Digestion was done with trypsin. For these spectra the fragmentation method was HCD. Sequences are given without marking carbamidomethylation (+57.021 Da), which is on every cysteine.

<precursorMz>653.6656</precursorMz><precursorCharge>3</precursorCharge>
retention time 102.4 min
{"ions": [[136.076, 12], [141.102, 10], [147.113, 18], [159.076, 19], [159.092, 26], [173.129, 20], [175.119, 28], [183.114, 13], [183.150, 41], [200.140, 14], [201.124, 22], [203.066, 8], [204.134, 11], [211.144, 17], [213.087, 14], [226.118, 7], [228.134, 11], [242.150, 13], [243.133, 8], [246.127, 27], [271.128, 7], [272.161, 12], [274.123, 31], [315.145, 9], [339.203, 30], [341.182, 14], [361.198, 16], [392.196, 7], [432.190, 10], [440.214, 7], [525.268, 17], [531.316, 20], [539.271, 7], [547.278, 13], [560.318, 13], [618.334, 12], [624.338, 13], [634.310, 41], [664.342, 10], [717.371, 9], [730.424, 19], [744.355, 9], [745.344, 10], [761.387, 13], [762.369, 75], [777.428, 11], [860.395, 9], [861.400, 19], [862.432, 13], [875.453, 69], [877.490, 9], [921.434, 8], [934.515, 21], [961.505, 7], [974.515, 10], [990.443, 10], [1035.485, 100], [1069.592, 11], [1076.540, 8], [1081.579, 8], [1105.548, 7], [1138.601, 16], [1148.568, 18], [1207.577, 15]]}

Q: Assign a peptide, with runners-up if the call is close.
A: PLQVWQMDVTHVSSFGK
Confidence: 99%

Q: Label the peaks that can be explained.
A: 147.113: y1 | 204.134: y2 | 525.268: y5 | 624.338: y6 | 761.387: y7 | 862.432: y8 | 961.505: y9 | 1076.540: y10 | 1207.577: y11 | 211.144: b2 | 339.203: b3 | 183.150: a2 | 159.092: imm(W)